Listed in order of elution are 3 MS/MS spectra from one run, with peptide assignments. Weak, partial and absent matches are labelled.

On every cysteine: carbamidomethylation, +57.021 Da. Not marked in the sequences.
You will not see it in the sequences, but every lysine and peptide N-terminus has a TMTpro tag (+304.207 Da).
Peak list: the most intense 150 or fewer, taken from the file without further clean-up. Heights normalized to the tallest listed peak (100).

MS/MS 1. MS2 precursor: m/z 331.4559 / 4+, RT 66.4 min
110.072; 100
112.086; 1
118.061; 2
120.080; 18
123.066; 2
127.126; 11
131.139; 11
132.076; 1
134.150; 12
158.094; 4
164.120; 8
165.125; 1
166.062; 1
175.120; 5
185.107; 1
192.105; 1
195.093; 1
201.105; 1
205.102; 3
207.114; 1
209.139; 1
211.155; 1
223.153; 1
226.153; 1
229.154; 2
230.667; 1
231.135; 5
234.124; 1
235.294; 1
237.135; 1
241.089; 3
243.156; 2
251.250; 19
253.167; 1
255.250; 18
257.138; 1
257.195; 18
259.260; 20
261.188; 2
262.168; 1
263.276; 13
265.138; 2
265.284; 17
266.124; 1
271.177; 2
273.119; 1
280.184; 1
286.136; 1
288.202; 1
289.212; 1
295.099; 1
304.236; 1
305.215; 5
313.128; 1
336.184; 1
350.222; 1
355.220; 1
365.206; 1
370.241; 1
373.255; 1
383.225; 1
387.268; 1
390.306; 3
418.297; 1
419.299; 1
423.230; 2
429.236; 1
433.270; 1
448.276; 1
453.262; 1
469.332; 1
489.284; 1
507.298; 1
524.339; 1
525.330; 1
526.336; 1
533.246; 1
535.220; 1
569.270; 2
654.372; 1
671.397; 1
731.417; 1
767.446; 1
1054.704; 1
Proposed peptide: LHPFHVIR, good
Share of listed intensity explained: 53% | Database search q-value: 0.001
Marked peaks: 110.072 -> immonium H, 112.086 -> immonium R-NH3, 120.080 -> immonium F, 127.126 -> tag reporter, 131.139 -> tag reporter, 134.150 -> tag reporter, 158.094 -> y1-NH3, 175.120 -> y1, 209.139 -> internal HV-CO, 237.135 -> internal HV, 271.177 -> y2-NH3, 288.202 -> y2, 305.215 -> tag ion, 370.241 -> y3-NH3, 387.268 -> y3, 390.306 -> a1, 418.297 -> b1, 419.299 -> b1 isotope, 453.262 -> y7^2, 507.298 -> y4-NH3, 524.339 -> y4, 654.372 -> y5-NH3, 671.397 -> y5

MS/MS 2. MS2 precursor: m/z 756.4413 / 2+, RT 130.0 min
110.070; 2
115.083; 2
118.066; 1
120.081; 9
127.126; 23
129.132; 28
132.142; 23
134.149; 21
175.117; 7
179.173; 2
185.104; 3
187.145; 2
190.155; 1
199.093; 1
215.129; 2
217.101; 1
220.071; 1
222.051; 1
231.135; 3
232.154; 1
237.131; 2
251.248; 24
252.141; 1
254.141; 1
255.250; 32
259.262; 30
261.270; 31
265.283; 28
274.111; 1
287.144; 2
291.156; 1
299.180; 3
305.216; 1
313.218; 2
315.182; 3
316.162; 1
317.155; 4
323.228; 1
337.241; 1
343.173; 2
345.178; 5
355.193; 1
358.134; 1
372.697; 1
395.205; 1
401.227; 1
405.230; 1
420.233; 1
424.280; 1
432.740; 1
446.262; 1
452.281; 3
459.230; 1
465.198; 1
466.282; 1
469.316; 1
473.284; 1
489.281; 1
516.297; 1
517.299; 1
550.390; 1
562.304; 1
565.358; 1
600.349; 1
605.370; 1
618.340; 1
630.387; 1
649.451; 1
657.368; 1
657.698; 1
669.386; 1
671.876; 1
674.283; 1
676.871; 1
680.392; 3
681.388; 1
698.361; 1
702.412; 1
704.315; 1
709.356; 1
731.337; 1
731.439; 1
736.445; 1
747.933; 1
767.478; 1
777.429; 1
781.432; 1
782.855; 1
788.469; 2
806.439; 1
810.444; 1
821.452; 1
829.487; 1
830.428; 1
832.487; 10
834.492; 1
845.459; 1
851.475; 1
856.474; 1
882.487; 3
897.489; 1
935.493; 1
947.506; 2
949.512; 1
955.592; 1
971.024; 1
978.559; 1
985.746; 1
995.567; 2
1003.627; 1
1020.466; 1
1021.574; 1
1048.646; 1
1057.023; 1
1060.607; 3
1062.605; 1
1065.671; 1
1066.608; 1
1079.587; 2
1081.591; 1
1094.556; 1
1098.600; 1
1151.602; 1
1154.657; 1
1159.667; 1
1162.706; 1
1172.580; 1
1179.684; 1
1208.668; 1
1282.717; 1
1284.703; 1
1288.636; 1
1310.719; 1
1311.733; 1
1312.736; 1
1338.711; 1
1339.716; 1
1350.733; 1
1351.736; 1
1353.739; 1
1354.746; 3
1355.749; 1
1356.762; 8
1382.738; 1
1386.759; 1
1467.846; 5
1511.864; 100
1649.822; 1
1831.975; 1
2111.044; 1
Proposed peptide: FIDTTLAITGR, good
Share of listed intensity explained: 48% | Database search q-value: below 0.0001
Marked peaks: 120.081 -> immonium F, 127.126 -> tag reporter, 129.132 -> tag reporter, 132.142 -> tag reporter, 134.149 -> tag reporter, 175.117 -> y1, 305.216 -> tag ion, 316.162 -> y3-NH3, 424.280 -> a1, 452.281 -> b1, 517.299 -> y5, 565.358 -> b2, 630.387 -> y6, 680.392 -> b3, 731.439 -> y7, 747.933 -> prec-NH3^2, 781.432 -> b4, 832.487 -> y8, 882.487 -> b5, 947.506 -> y9, 995.567 -> b6, 1060.607 -> y10, 1066.608 -> b7, 1179.684 -> b8, 1511.864 -> prec

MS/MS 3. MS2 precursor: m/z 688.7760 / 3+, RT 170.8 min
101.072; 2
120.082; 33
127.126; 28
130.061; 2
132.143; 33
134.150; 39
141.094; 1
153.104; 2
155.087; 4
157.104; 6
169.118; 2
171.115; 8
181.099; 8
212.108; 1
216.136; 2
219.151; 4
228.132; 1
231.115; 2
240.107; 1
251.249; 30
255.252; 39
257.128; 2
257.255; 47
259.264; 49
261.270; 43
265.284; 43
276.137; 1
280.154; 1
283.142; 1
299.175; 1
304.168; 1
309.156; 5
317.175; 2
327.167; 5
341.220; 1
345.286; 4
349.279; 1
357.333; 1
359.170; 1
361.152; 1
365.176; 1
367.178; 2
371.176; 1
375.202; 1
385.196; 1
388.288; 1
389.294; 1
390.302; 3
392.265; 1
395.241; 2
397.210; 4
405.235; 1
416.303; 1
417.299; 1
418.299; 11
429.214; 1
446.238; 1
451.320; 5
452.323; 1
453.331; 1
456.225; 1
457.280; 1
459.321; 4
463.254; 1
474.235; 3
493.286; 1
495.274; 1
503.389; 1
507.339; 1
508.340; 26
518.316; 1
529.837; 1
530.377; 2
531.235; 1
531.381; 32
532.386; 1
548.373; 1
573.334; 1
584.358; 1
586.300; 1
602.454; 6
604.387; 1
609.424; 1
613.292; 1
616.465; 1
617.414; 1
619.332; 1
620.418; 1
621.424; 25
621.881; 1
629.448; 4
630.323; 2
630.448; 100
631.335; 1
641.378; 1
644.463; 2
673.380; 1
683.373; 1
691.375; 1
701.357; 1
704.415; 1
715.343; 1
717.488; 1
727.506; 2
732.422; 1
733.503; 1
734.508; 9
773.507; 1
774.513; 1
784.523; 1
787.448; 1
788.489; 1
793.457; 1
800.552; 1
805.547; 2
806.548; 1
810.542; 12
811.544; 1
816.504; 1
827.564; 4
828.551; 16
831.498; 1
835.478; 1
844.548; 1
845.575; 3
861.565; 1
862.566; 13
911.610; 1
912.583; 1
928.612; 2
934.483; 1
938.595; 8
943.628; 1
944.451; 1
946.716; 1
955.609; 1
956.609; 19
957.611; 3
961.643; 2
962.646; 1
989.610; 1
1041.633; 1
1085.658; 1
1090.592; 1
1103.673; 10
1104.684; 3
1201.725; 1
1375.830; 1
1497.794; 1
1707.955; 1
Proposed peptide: ILVPTQFVGAIIGK, tentative; or LLVPTQFVGAIIGK, speculative
Marked peaks under the best match: 101.072 -> immonium Q, 120.082 -> immonium F, 127.126 -> tag reporter, 132.143 -> tag reporter, 134.150 -> tag reporter, 228.132 -> internal VGA, 309.156 -> internal PTQ-H2O, 327.167 -> internal PTQ, 341.220 -> internal VGAI, 375.202 -> internal QFV, 390.302 -> a1, 418.299 -> b1, 451.320 -> y1, 452.323 -> y1 isotope, 474.235 -> internal PTQF, 503.389 -> a2, 508.340 -> y2, 531.381 -> b2, 532.386 -> b2 isotope, 602.454 -> a3, 621.424 -> y3, 630.323 -> internal PTQFVG, 630.448 -> b3, 717.488 -> y4-NH3, 727.506 -> b4, 734.508 -> y4, 800.552 -> a5, 805.547 -> y5, 806.548 -> y5 isotope, 810.542 -> b5-H2O, 811.544 -> b5-H2O isotope, 828.551 -> b5, 862.566 -> y6, 928.612 -> a6, 938.595 -> b6-H2O, 956.609 -> b6, 957.611 -> b6 isotope, 961.643 -> y7, 962.646 -> y7 isotope, 1085.658 -> b7-H2O, 1103.673 -> b7, 1104.684 -> b7 isotope

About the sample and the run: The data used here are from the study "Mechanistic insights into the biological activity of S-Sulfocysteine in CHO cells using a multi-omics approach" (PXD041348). The material is from Cricetulus griseus. Conditions of this sample: run type: fraction series; strain: CHO-K1 GS; material: cells; extract: tryptic peptides, high pH reversed-phase fraction; fraction: fraction 4. The peptides come from proteins digested with trypsin. Spectrometer: timsTOF Pro.